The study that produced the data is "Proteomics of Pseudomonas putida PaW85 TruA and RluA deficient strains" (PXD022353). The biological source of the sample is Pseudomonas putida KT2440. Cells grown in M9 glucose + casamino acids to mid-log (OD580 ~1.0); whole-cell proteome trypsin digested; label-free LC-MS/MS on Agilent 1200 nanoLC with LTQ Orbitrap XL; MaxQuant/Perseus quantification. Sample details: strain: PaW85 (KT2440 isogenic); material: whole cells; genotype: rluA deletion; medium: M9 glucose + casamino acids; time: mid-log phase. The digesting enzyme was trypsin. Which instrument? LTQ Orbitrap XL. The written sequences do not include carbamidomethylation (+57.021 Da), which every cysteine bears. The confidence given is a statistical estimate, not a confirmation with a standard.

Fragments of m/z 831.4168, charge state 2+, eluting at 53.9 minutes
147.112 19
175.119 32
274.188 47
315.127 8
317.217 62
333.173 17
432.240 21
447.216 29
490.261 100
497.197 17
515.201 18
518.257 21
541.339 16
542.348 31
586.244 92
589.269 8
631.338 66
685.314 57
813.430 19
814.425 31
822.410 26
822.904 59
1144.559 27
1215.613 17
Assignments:
ion	m/z
p-NH3++	822.904
b(14)-NH3++	685.314
y(4)+	447.216
b(11)+	1144.559
p-H2O++	822.410
y(5)+	518.257
y(1)+	147.112
b(12)+	1215.613
y(3)+	333.173
b(5)+	589.269
Candidates, best first:
1. RMTAEVQGTAVANGEK (confidence 0.90)
Error: -0.7 ppm
Matched intensity: 34%
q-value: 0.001
Species: Pseudomonas putida